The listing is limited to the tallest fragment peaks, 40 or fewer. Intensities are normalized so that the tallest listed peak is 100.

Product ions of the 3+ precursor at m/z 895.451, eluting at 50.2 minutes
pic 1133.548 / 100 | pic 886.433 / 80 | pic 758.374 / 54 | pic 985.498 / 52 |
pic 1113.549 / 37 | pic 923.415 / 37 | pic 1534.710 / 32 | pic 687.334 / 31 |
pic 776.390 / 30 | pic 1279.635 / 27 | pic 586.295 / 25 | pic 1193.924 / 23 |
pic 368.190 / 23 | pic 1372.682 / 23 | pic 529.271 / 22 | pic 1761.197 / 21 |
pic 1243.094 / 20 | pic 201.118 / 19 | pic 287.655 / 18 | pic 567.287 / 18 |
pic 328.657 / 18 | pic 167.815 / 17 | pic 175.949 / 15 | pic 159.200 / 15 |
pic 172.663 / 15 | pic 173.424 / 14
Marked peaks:
368.19  PAAQ internal
529.27  y5
567.29  b11^2
586.30  y6
687.33  y7
758.37  y8
776.39  y16^2
886.43  y9
923.42  b9
985.50  y10
1113.55  y11
1133.55  b11
1372.68  b14
Peptide call: AEGLGHEQTPLPAAQAQVQATGPEAGR - 90%
Modified residues: none
Elemental formula: C113H182N36O40
Calculated monoisotopic mass: 2683.3314 Da
Source protein: Microtubule-associated protein 6 (MAP6, Q96JE9)
Order taken from the database: A1-T9, P10-L11, P12-A14, Q15-A16, P23-R27

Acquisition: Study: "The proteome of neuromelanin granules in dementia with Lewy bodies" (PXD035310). Sample: Homo sapiens. The protease here was trypsin. The instrument in this experiment was Orbitrap Fusion Lumos; ions were fragmented by HCD.